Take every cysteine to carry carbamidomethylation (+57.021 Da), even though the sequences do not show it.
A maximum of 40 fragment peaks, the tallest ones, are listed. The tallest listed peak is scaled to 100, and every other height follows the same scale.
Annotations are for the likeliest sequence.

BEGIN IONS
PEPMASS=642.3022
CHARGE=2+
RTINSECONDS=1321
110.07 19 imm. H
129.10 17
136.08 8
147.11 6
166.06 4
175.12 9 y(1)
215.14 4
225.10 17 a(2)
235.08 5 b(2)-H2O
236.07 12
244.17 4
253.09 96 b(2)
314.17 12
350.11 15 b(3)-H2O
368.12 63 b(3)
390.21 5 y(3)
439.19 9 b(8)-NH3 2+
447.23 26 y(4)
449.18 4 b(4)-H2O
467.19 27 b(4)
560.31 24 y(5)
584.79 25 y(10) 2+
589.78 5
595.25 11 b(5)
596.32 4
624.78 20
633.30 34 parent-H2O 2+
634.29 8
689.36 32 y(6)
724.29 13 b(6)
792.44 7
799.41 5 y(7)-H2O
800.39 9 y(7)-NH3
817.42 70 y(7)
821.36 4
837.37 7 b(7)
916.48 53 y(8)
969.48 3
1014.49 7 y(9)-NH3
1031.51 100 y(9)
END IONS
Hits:
1. DHDVQELGSQR	99%
Mods: none
Theoretical neutral mass: 1282.5902 Da
Intensity explained: 85%
Source protein: Ribonuclease P protein subunit p29 (Pop4, Q9CR08)
Location: 16-26
Protein's organism: Mus musculus
Neutral mass: 1282.590 Da
Order not fixed by the main ion series: S9-Q10

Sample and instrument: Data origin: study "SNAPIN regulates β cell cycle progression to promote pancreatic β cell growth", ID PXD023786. The sample analysed here came from Mus musculus. The sample: strain: Min6; material: pancreatic beta cell line cells; treatment: anti-Flag pull-down; extract: Flag immunoprecipitation eluate. Cleaved with trypsin. Peptides were fragmented with HCD and the spectra were recorded on Orbitrap Fusion Lumos.